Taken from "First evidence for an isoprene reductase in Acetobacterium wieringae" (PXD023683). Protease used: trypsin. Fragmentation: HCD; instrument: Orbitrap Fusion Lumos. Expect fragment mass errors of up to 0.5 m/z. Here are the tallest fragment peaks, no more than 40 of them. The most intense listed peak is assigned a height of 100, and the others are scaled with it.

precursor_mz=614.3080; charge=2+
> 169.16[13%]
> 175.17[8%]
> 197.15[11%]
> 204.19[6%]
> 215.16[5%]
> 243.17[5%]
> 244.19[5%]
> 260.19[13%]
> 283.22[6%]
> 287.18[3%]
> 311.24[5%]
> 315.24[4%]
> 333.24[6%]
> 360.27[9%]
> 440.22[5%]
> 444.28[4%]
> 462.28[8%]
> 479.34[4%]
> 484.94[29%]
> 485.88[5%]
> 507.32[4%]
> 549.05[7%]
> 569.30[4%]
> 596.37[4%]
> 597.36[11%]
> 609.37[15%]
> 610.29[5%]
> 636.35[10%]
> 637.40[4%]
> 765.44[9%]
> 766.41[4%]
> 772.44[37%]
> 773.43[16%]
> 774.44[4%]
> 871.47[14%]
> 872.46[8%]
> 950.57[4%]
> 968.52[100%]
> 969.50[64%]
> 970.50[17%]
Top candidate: MKPVYFEEGK, 99%
PTMs: none; Elemental formula: C57H86N12O16S; Calculated monoisotopic mass: 1226.6005 Da; Error: +0.7 ppm; Share of listed intensity explained: 70%; Cleavages seen: 8 of 9; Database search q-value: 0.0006; Order not fixed by the main ion series: G9-K10
Fragment assignments: y2 (204.19), b2-NH3 (243.17), b2 (260.19), y3-H2O (315.24), y3 (333.24), y4-H2O (444.28), y4 (462.28), y8++ (484.94), y9++ (549.05), y5 (609.37), y5 isotope (610.29), b6 (766.41), y6 (772.44), y6 isotope (773.43), y7 (871.47), y7 isotope (872.46), y8-H2O (950.57), y8 (968.52), y8 isotope (969.50)